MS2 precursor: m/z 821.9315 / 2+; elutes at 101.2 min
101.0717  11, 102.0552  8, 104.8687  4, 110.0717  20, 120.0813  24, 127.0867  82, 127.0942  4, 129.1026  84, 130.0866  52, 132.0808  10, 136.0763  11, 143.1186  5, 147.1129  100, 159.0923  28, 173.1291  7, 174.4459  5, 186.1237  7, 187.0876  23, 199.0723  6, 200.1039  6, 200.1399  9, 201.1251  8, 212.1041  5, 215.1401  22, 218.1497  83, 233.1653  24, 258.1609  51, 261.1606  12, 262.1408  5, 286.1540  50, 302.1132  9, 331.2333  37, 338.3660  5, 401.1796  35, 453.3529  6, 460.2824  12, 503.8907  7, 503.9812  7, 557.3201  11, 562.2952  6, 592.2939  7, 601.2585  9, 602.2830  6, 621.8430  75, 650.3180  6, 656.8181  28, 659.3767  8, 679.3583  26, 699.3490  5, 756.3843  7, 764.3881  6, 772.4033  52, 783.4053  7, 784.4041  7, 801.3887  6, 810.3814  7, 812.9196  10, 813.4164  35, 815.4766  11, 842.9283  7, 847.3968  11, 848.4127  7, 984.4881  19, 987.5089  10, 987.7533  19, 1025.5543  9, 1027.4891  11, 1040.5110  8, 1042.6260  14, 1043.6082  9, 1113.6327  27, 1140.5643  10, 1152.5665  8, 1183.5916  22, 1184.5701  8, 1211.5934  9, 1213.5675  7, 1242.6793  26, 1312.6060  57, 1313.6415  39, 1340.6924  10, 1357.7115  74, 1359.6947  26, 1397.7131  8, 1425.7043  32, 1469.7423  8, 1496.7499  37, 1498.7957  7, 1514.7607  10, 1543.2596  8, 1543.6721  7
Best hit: VWDEANLRAQELAK, 0.99
Formula: C72H115N21O23 | Explained intensity: 66% | Cleavages seen: 11 of 13 | Protein: Serine dehydratase-like (SDSL, Q96GA7) | Taxon: Homo sapiens | Residues the ladder does not order: N6-L7, A9-Q10
Fragment ions: 101.07 imm Q, 102.06 imm E, 129.10 y1-H2O, 130.09 y1-NH3, 147.11 y1, 159.09 imm W, 200.10 int(AQ), 200.14 y2-H2O, 201.13 y2-NH3, 218.15 y2, 258.16 a2, 286.15 b2, 302.11 int(WD), 331.23 y3, 401.18 b3, 460.28 y4, 557.32 y10^2, 592.29 b10^2, 601.26 b5, 621.84 y11^2, 656.82 b11^2, 659.38 y6, 679.36 y12^2, 772.40 y13^2, 810.38 b7-H2O, 812.92 p-H2O^2, 813.42 p-NH3^2, 815.48 y7, 984.49 b8, 1025.55 y9-NH3, 1113.63 y10, 1183.59 b10, 1242.68 y11, 1312.61 b11, 1340.69 y12-NH3, 1357.71 y12, 1397.71 a12, 1425.70 b12, 1496.75 b13

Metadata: Source species: Homo sapiens. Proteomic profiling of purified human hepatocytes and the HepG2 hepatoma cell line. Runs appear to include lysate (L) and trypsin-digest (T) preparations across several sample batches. Proteins were cut into peptides with trypsin. Fragmentation by HCD.